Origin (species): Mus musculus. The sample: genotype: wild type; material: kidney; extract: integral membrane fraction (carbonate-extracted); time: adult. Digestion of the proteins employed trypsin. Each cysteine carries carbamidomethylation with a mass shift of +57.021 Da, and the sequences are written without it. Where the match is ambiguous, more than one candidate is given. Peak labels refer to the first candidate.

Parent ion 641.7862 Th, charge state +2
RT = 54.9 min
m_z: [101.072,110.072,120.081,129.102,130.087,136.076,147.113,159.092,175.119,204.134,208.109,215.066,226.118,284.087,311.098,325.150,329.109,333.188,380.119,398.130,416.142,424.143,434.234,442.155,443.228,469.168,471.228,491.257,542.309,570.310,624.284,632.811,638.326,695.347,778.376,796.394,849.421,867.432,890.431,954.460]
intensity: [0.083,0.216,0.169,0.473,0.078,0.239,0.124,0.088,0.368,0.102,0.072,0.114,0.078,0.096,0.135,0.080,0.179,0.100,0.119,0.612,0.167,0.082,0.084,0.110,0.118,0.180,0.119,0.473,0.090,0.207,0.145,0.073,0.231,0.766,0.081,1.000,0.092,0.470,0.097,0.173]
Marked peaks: 175.119 is y1; 333.188 is y3; 434.234 is y4; 491.257 is y5; 638.326 is y6; 695.347 is y7; 796.394 is y8; 867.432 is y9; 954.460 is y10; 215.066 is b2; 329.109 is b3; 416.142 is b4; 849.421 is y9-H2O; 311.098 is b3-H2O; 398.130 is b4-H2O; 469.168 is b5-H2O; 120.081 is immonium F
First choice: [Formyl]-ADNSATGFGTGTR [probable]
Mods: formylation on the N-terminus | Formula: C51H79N17O22 | Precursor error: -0.6 ppm | Matched intensity: 64% | Bond coverage: 10 of 12 | Protein match: Aminopeptidase N (Anpep, P97449) | Position in protein: 922-934 | Species: Mus musculus